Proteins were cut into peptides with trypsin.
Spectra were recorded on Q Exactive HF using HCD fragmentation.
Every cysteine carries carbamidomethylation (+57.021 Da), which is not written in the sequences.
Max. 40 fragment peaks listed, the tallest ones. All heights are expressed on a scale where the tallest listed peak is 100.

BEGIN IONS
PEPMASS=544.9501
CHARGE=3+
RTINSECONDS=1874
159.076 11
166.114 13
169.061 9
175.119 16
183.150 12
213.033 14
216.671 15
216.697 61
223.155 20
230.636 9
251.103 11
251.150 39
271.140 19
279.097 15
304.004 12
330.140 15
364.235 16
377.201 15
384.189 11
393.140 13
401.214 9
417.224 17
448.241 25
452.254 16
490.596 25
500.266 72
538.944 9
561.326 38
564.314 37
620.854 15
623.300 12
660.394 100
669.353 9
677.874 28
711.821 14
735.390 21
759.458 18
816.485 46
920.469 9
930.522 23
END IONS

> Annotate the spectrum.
{"y1 +R": 175.119, "y2²⁺ +R": 166.114, "y3²⁺ +E": 230.636, "y8²⁺": 500.266, "y9²⁺ +K": 564.314, "y10²⁺ +L": 620.854, "y11²⁺ +N": 677.874, "y11³⁺": 452.254, "y12²⁺ +D": 735.390, "y12³⁺": 490.596, "b2 +YD": 279.097, "b3 +N": 393.140, "a2": 251.103, "p-H2O³⁺": 538.944}

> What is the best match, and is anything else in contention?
{"YDNLKPIAEEERR": "near certain"}
Likely also present: ASNGVVLATEK (2+, m/z 544.80): b2 159.076, b4 330.140, y3 377.201, y4 448.241, y5 561.326, y6 660.394, y7 759.458, y8 816.485, y9 930.522